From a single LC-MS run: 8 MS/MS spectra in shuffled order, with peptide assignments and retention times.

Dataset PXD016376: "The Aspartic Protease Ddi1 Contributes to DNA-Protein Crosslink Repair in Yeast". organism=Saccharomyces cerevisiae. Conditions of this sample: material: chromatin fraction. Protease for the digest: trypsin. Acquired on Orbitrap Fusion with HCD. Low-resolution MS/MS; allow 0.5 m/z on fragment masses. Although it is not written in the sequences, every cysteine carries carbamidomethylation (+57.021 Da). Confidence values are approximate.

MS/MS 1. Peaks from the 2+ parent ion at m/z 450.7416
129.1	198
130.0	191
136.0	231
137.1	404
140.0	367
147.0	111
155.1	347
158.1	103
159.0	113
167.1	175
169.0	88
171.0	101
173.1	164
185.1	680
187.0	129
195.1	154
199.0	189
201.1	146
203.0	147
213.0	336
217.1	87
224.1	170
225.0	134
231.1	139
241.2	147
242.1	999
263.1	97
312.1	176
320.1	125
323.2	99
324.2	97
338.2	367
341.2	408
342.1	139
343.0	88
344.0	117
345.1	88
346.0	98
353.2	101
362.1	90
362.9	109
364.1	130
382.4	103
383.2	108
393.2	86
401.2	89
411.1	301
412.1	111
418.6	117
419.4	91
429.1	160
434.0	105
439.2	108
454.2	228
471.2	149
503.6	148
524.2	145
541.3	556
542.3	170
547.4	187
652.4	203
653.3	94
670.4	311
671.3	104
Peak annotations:
155.1  y1 +K[+8.0142]
242.1  y2 +S
341.2  y3 +V
454.2  y4 +L
541.3  y5 +S
670.4  y6 +E
231.1  b2 +ET
137.1  y1-H2O
224.1  y2-H2O
323.2  y3-H2O
652.4  y6-H2O
213.0  b2-H2O
203.0  a2
542.3  y5 iso1
671.3  y6 iso1
Rank 1: ETESLVSK[+8.0142]
Assignment confidence: 0.99
Not ruled out: none
tR = 18.9 min

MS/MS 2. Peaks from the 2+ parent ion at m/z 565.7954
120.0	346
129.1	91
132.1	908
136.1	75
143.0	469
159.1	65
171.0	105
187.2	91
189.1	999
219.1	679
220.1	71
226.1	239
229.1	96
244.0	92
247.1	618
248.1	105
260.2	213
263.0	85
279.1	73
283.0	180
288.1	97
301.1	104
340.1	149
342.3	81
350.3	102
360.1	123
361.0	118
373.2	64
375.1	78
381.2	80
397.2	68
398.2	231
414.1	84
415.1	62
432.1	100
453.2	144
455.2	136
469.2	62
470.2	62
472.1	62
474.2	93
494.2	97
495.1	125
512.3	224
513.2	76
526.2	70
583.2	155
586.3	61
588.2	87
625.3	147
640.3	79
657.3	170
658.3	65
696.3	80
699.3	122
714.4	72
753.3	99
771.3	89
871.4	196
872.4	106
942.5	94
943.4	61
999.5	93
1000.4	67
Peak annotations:
132.1  y1 +L
189.1  y2 +G
260.2  y3 +A
375.1  y4 +D
432.1  y5 +G
657.3  y7 +PQ
714.4  y8 +G
771.3  y9 +G
247.1  b2 +FV
360.1  b3 +I
474.2  b5 +GG
699.3  b7 +PQ
871.4  b9 +GD
942.5  b10 +A
999.5  b11 +G
171.0  y2-H2O
414.1  y5-H2O
640.3  y7-NH3
696.3  y8-H2O
753.3  y9-H2O
229.1  b2-H2O
342.3  b3-H2O
219.1  a2
658.3  y7 iso1
872.4  b9 iso1
943.4  b10 iso1
1000.4  b11 iso1
Rank 1: FVIGGPQGDAGL
Assignment confidence: 0.99
Not ruled out: none
tR = 59.0 min

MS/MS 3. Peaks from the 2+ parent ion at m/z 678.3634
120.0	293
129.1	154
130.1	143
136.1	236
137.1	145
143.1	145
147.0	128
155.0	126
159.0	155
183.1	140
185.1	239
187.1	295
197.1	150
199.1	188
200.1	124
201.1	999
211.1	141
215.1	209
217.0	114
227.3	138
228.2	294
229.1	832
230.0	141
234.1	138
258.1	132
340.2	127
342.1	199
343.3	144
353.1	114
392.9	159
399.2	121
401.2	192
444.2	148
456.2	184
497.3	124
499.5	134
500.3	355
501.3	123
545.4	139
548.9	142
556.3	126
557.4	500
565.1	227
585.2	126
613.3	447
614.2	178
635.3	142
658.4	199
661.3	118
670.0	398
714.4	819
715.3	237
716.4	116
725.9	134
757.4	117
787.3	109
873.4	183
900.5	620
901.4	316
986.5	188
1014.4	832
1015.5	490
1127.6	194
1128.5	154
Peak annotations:
185.1  y1 +R[+10.0083]
401.2  y3 +SE
500.3  y4 +V
613.3  y5 +I
714.4  y6 +T
900.5  y7 +W
1014.4  y8 +N
1127.6  y9 +I
229.1  b2 +DI
342.1  b3 +I
456.2  b4 +N
211.1  b2-H2O
201.1  a2
159.0  imm(W)
501.3  y4 iso1
614.2  y5 iso1
715.3  y6 iso1
901.4  y7 iso1
1015.5  y8 iso1
1128.5  y9 iso1
Rank 1: DIINWTIVSER[+10.0083]
Assignment confidence: 0.99
Not ruled out: none
tR = 63.8 min

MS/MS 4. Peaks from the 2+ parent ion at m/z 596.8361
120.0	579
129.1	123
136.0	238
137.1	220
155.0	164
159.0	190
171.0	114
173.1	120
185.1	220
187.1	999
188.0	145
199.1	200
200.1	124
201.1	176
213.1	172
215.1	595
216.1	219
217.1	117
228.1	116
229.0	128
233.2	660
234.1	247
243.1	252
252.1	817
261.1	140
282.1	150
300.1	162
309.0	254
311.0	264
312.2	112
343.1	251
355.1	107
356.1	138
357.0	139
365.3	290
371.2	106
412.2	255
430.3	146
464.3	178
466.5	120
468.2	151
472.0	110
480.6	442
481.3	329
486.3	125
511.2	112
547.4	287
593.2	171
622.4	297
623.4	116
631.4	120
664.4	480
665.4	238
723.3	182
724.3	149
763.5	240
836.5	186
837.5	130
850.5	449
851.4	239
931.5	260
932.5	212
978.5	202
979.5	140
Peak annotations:
155.0  y1 +K[+8.0142]
252.1  y2 +P
365.3  y3 +L
464.3  y4 +V
593.2  y5 +E
664.4  y6 +A
763.5  y7 +V
850.5  y8 +S
978.5  y9 +Q
215.1  b2 +DV
343.1  b3 +Q
430.3  b4 +S
412.2  b4-H2O
511.2  b5-H2O
187.1  a2
665.4  y6 iso1
851.4  y8 iso1
979.5  y9 iso1
Rank 1: DVQSVAEVLPK[+8.0142]
Assignment confidence: 0.99
Not ruled out: none
tR = 48.5 min

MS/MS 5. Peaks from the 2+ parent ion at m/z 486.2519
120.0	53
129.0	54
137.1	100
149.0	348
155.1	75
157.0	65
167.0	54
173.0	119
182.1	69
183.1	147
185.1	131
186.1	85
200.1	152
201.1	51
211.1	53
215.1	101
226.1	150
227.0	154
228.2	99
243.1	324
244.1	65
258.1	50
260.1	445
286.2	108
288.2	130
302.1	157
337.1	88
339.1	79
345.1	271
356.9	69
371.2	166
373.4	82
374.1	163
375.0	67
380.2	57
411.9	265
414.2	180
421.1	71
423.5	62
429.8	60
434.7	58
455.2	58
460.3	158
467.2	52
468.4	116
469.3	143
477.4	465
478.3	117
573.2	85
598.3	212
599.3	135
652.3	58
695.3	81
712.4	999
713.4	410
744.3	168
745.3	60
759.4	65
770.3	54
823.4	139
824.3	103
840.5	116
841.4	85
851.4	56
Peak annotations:
185.1  y1 +R[+10.0083]
286.2  y2 +T
414.2  y3 +Q
598.3  y5 +IA
712.4  y6 +N
840.5  y7 +Q
260.1  b2 +MQ
374.1  b3 +N
167.0  y1-H2O
467.2  y4-H2O
695.3  y6-NH3
823.4  y7-NH3
770.3  b7-NH3
759.4  a7
243.1  y4++ or b2-NH3
477.4  precursor-H2O++
713.4  y6 iso1
Rank 1: MQNIAQTR[+10.0083]
Assignment confidence: 0.99
Not ruled out: none
tR = 18.5 min

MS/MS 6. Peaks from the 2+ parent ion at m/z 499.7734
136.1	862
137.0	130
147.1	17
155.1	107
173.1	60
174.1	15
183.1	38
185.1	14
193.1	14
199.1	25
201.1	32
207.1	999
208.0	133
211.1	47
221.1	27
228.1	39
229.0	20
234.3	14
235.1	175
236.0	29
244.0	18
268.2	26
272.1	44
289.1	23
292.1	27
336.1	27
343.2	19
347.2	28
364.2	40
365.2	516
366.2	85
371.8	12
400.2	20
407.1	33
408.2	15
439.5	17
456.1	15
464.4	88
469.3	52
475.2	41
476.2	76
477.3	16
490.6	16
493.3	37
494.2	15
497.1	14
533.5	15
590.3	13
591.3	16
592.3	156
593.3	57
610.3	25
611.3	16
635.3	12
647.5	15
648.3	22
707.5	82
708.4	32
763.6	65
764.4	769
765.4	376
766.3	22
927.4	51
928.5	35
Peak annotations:
155.1  y1 +K[+8.0142]
268.2  y2 +L
365.2  y3 +P
493.3  y4 +Q
592.3  y5 +V
707.5  y6 +D
764.4  y7 +G
927.4  y8 +Y
464.4  y8++
235.1  b2 +AY
292.1  b3 +G
407.1  b4 +D
347.2  y3-H2O
475.2  y4-H2O
476.2  y4-NH3
207.1  a2
136.1  imm(Y)
366.2  y3 iso1
477.3  y4-NH3 iso1
494.2  y4 iso1
593.3  y5 iso1
708.4  y6 iso1
765.4  y7 iso1
928.5  y8 iso1
Rank 1: AYGDVQPLK[+8.0142]
Assignment confidence: 0.99
Not ruled out: none
tR = 30.8 min

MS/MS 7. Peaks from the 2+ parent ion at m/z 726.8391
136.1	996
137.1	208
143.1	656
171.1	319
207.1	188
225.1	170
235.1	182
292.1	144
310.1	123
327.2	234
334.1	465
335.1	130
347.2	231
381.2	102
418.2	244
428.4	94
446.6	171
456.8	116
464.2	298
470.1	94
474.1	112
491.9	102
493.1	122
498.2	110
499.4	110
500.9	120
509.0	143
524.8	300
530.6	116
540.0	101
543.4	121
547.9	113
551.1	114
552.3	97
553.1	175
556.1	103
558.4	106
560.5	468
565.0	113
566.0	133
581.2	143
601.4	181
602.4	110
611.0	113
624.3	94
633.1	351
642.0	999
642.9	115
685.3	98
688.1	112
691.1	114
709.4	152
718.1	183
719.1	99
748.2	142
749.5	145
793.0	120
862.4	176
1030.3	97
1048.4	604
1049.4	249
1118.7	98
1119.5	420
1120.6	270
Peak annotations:
327.2  y3 +GDK[+8.0142]
464.2  y4 +H
601.4  y5 +H
748.2  y6 +F
862.4  y7 +N
1048.4  y9 +GE
524.8  y9++
1119.5  y10 +A
560.5  y10++
642.0  y11++ +Y
171.1  b2 +AV
334.1  b3 +Y
143.1  a2
718.1  precursor-H2O++
136.1  imm(Y)
1049.4  y9 iso1
1120.6  y10 iso1
Rank 1: AVYAGENFHHGDK[+8.0142]
Assignment confidence: 0.99
Not ruled out: none
tR = 16.2 min

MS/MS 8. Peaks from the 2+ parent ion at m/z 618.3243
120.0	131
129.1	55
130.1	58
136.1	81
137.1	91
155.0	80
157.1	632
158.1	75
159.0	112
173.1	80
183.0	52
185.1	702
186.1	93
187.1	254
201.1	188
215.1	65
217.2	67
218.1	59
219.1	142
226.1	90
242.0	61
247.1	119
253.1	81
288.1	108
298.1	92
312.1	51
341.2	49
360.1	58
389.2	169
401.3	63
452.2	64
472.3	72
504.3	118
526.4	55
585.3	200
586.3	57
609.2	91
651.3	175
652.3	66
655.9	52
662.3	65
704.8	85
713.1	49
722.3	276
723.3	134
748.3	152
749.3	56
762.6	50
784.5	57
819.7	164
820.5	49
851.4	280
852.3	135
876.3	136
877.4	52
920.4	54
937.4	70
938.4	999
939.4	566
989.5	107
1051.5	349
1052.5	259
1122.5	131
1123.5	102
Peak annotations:
155.0  y1 +K[+8.0142]
226.1  y2 +A
389.2  y3 +Y
504.3  y4 +D
651.3  y5 +F
722.3  y6 +A
851.4  y7 +E
938.4  y8 +S
1051.5  y9 +I
526.4  y9++
1122.5  y10 +A
185.1  b2 +LA
298.1  b3 +I
585.3  b6 +SEA
137.1  y1-H2O
920.4  y8-H2O
157.1  a2
609.2  precursor-H2O++
120.0  imm(F)
136.1  imm(Y)
586.3  b6 iso1
652.3  y5 iso1
723.3  y6 iso1
852.3  y7 iso1
939.4  y8 iso1
1052.5  y9 iso1
1123.5  y10 iso1
Rank 1: LAISEAFDYAK[+8.0142]
Assignment confidence: 0.99
Not ruled out: none
tR = 52.0 min